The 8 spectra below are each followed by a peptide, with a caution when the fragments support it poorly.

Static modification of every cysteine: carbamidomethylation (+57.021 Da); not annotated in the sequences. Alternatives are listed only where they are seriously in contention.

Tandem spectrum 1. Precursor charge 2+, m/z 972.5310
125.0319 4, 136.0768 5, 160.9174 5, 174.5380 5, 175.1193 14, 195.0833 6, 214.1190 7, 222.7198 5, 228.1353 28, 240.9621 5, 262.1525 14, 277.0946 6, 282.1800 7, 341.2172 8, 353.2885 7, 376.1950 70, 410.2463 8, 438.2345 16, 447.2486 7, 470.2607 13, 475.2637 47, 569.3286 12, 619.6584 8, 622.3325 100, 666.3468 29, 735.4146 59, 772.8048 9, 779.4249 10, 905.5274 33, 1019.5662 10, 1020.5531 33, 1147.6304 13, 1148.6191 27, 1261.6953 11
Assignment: GGLLEVNLQN[+0.9840]GILFVNSR
Certainty: 0.95
PTMs: deamidation on N10
Elemental formula: C86H142N24O27
Bond coverage: 14 of 17
Residues the ladder does not order: G1-L3, G11-I12
Explained peaks:
| m/z | ion |
|---|---|
| 175.1193 | y1 |
| 214.1190 | int. VN |
| 228.1353 | b3 |
| 262.1525 | y2 |
| 341.2172 | b4 |
| 376.1950 | y3 |
| 470.2607 | b5 |
| 475.2637 | y4 |
| 569.3286 | b6 |
| 622.3325 | y5 |
| 666.3468 | b7-NH3 |
| 735.4146 | y6 |
| 779.4249 | b8-NH3 |
| 905.5274 | y8 |
| 1020.5531 | y9 |
| 1148.6191 | y10 |
| 1261.6953 | y11 |

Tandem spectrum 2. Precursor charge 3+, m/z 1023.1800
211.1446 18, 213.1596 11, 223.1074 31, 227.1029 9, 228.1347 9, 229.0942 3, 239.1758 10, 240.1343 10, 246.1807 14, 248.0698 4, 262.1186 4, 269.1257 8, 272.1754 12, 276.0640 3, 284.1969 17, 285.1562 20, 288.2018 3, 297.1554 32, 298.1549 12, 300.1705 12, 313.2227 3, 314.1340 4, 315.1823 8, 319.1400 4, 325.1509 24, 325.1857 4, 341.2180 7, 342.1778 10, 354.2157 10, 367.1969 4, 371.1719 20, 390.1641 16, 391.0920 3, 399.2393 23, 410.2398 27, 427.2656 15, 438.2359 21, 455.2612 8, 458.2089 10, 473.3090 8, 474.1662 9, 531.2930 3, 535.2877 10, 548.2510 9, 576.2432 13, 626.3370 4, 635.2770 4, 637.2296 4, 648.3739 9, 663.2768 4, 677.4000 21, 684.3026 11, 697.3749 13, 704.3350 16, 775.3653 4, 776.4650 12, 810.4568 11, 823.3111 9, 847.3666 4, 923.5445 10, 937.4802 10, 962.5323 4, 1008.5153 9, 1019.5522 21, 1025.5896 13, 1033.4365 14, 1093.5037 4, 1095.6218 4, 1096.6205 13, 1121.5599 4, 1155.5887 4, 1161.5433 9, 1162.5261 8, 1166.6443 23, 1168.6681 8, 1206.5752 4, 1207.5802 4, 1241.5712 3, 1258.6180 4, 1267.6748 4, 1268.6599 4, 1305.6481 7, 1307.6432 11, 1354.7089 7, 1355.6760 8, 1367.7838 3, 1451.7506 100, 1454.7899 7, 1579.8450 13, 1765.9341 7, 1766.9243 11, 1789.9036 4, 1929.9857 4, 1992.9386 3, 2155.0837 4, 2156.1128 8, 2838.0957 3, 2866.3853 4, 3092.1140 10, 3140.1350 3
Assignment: GLLGNPICSPEYWKPSTFGGEVGFNIVK with an M+1 precursor
Certainty: 0.50
Alternative assignments: GLLGN[+0.9840]PICSPEYWKPSTFGGEVGFNIVK (confidence 0.40)
Explained peaks under the best match:
| m/z | ion |
|---|---|
| 246.1807 | y2 |
| 262.1186 | int. FGG |
| 269.1257 | int. GNP |
| 284.1969 | b3 |
| 285.1562 | int. LGN |
| 313.2227 | a4 |
| 314.1340 | int. SPE |
| 319.1400 | int. GFN |
| 325.1857 | int. NPI |
| 341.2180 | b4 |
| 371.1719 | int. PIC |
| 390.1641 | int. PEY |
| 427.2656 | a5 |
| 438.2359 | b5-NH3 |
| 455.2612 | b5 |
| 458.2089 | int. PICS |
| 473.3090 | y4 |
| 474.1662 | int. CSPE |
| 535.2877 | b6-NH3 |
| 576.2432 | int. PEYW |
| 648.3739 | b7-NH3 |
| 677.4000 | y6 |
| 684.3026 | int. PICSPE |
| 776.4650 | y7 |
| 962.5323 | y9 |
| 1019.5522 | y10 |
| 1121.5599 | y20^2+ |
| 1267.6748 | y12 |
| 1354.7089 | y13 |
| 1451.7506 | y14 |
| 1579.8450 | y15 |
| 1765.9341 | y16 |
| 1766.9243 | y16 iso1 |
| 2155.0837 | y19 |

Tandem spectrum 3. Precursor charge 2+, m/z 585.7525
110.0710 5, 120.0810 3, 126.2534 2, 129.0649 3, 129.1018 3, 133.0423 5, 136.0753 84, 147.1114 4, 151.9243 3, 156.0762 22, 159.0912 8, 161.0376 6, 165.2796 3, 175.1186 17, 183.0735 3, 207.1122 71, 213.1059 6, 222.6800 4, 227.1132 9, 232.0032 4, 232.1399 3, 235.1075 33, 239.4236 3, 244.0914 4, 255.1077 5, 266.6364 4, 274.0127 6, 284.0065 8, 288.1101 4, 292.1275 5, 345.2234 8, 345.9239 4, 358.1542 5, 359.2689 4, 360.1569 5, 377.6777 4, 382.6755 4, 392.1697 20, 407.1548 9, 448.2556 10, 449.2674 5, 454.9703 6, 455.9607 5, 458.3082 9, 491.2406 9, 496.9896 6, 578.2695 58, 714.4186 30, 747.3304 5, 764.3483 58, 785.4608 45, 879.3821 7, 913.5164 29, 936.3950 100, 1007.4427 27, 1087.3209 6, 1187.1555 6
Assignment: YAGDWSVCGR
Certainty: 0.99
PTMs: only the fixed ones
Elemental formula: C50H71N15O16S
Bond coverage: 9 of 9
Residues the ladder does not order: none
Explained peaks:
| m/z | ion |
|---|---|
| 129.0649 | int. AG |
| 133.0423 | immonium C(cam) |
| 136.0753 | immonium Y |
| 159.0912 | immonium W |
| 175.1186 | y1 |
| 207.1122 | a2 |
| 232.1399 | y2 |
| 235.1075 | b2 |
| 244.0914 | int. AGD |
| 292.1275 | b3 |
| 382.6755 | y6^2+ |
| 392.1697 | y3 |
| 407.1548 | b4 |
| 491.2406 | y4 |
| 578.2695 | y5 |
| 764.3483 | y6 |
| 879.3821 | y7 |
| 936.3950 | y8 |
| 1007.4427 | y9 |

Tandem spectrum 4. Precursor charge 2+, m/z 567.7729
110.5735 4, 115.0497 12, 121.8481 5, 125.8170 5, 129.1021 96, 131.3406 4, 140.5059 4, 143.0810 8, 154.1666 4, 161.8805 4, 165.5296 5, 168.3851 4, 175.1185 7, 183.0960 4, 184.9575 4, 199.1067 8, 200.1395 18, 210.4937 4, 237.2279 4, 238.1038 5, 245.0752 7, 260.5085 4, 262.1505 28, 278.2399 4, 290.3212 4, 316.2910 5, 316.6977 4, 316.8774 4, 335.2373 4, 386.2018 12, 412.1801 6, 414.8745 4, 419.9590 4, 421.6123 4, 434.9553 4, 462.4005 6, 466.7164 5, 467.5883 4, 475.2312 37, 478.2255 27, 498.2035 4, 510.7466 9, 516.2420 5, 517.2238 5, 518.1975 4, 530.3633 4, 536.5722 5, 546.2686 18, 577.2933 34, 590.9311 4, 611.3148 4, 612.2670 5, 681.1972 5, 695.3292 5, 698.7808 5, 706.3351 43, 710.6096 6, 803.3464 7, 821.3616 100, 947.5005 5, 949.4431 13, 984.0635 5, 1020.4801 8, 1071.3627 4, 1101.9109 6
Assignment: [+43.0058]-AAKDEVSESR
Certainty: 0.99
PTMs: carbamylation on the N-terminus
Elemental formula: C44H75N15O20
Bond coverage: 8 of 9
Residues the ladder does not order: S7-E8
Explained peaks:
| m/z | ion |
|---|---|
| 115.0497 | b1 |
| 175.1185 | y1 |
| 200.1395 | int. AK |
| 245.0752 | int. DE |
| 262.1505 | y2 |
| 412.1801 | b4-NH3 |
| 466.7164 | y8-NH3^2+ |
| 475.2312 | y8^2+ |
| 478.2255 | y4 |
| 510.7466 | y9^2+ |
| 577.2933 | y5 |
| 706.3351 | y6 |
| 803.3464 | y7-H2O |
| 821.3616 | y7 |

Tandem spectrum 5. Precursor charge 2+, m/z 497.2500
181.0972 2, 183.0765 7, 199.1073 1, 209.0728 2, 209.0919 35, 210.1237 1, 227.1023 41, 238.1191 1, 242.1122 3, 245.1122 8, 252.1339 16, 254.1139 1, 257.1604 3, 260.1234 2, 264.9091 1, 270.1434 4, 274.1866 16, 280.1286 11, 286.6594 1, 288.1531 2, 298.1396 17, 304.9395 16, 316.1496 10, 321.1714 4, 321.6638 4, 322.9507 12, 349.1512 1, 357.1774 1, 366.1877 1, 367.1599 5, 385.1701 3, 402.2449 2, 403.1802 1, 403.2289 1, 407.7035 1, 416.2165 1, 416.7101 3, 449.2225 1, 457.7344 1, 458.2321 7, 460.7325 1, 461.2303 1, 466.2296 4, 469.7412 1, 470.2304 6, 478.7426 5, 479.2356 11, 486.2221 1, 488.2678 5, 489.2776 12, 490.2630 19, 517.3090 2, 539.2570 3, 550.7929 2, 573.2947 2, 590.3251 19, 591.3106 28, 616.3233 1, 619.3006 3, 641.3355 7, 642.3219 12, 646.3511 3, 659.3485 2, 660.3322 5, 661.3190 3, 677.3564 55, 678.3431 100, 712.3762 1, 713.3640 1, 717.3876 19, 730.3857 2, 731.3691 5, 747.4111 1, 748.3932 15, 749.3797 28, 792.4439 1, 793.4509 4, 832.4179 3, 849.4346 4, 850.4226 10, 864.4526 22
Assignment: [+43.0058]-TTASTSQVR
Certainty: 0.99
PTMs: carbamylation on the N-terminus
Elemental formula: C38H68N14O17
Bond coverage: 7 of 8
Residues the ladder does not order: V8-R9
Explained peaks:
| m/z | ion |
|---|---|
| 242.1122 | int. TAS-H2O |
| 257.1604 | y2-NH3 |
| 260.1234 | int. TAS |
| 274.1866 | y2 |
| 286.6594 | y5-H2O^2+ |
| 366.1877 | y7-NH3^2+ |
| 402.2449 | y3 |
| 416.2165 | y8-H2O^2+ |
| 416.7101 | y8-NH3^2+ |
| 489.2776 | y4 |
| 573.2947 | y5-NH3 |
| 590.3251 | y5 |
| 659.3485 | y6-H2O |
| 660.3322 | y6-NH3 |
| 677.3564 | y6 |
| 730.3857 | y7-H2O |
| 731.3691 | y7-NH3 |
| 748.3932 | y7 |
| 832.4179 | y8-NH3 |
| 849.4346 | y8 |

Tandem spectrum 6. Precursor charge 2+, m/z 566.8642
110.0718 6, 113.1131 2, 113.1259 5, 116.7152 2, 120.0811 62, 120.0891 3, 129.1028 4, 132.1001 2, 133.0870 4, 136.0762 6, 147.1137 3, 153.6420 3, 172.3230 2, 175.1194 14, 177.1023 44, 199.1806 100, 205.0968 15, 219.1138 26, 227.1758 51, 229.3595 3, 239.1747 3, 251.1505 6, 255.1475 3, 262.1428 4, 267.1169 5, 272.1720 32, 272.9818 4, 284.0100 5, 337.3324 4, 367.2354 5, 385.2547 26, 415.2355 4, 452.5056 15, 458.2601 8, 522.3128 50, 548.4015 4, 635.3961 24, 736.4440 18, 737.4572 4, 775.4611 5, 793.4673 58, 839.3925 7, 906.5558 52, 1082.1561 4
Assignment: LLLGTLHLPR
Certainty: 0.99
PTMs: none
Elemental formula: C53H93N15O12
Bond coverage: 8 of 9
Residues the ladder does not order: none
Explained peaks:
| m/z | ion |
|---|---|
| 110.0718 | immonium H |
| 175.1194 | y1 |
| 199.1806 | a2 |
| 227.1758 | b2 |
| 251.1505 | int. LH |
| 255.1475 | y2-NH3 |
| 272.1720 | y2 |
| 385.2547 | y3 |
| 522.3128 | y4 |
| 635.3961 | y5 |
| 736.4440 | y6 |
| 775.4611 | y7-H2O |
| 793.4673 | y7 |
| 906.5558 | y8 |

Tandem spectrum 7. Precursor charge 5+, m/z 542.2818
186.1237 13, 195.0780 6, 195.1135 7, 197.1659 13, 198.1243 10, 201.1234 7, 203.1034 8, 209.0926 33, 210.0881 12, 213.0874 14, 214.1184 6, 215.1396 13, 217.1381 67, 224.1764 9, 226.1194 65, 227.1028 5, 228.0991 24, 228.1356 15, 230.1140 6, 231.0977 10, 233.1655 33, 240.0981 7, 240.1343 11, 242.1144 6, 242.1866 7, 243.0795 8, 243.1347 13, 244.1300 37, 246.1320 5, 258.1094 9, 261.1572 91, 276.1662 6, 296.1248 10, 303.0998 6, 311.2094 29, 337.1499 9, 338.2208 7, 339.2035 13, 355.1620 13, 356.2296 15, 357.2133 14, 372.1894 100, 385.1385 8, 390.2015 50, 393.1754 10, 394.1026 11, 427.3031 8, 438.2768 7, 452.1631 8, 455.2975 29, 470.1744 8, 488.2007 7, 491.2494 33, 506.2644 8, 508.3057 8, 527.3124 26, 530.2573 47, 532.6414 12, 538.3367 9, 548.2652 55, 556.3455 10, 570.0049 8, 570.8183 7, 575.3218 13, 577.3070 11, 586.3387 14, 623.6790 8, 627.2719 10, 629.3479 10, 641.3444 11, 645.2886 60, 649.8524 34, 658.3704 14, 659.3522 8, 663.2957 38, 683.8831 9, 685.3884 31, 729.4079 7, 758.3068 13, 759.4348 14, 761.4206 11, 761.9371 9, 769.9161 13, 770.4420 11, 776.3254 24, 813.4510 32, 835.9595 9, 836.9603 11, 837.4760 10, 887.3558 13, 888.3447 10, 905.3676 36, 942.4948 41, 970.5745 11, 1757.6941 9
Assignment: [+42.0106]-KLSVVDQEKVDKFMIELDGTENK
Certainty: 0.40
Alternative assignments: KLSVVDQEK[+42.0106]VDKFMIELDGTENK (confidence 0.10); KLSVVDQEKVDK[+42.0106]FMIELDGTENK (confidence 0.05); another sequence or form (confidence 0.45)
Explained peaks under the best match:
| m/z | ion |
|---|---|
| 244.1300 | y2-NH3 |
| 246.1320 | y4^2+ |
| 261.1572 | y2 |
| 339.2035 | int. EKV-H2O |
| 357.2133 | int. EKV |
| 372.1894 | y3-H2O |
| 390.2015 | y3 |
| 491.2494 | y4 |
| 530.2573 | y5-H2O |
| 548.2652 | y5 |
| 645.2886 | y6-H2O |
| 663.2957 | y6 |

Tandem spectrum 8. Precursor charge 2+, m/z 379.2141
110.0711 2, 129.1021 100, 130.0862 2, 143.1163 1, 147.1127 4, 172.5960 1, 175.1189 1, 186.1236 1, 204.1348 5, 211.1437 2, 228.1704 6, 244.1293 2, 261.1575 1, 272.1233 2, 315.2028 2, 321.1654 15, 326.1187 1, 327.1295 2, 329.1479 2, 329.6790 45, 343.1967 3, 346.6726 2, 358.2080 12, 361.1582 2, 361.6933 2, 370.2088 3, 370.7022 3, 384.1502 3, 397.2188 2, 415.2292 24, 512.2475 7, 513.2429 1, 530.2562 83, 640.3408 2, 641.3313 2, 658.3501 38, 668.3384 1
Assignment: VKDGPGGK
Certainty: 0.99
PTMs: none
Elemental formula: C32H56N10O11
Bond coverage: 7 of 7
Residues the ladder does not order: none
Explained peaks:
| m/z | ion |
|---|---|
| 129.1021 | y1-H2O |
| 130.0862 | y1-NH3 |
| 147.1127 | y1 |
| 186.1236 | y2-H2O |
| 204.1348 | y2 |
| 211.1437 | b2-NH3 |
| 228.1704 | b2 |
| 244.1293 | y3-NH3 |
| 261.1575 | y3 |
| 315.2028 | a3 |
| 321.1654 | y7-NH3^2+ |
| 327.1295 | int. DGPG |
| 329.6790 | y7^2+ |
| 343.1967 | b3 |
| 358.2080 | y4 |
| 370.2088 | parent-H2O^2+ |
| 370.7022 | parent-NH3^2+ |
| 415.2292 | y5 |
| 512.2475 | y6-H2O |
| 530.2562 | y6 |
| 640.3408 | y7-H2O |
| 658.3501 | y7 |

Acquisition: Taxon: Homo sapiens. Proteolysis: trypsin. The fragmentation method was HCD.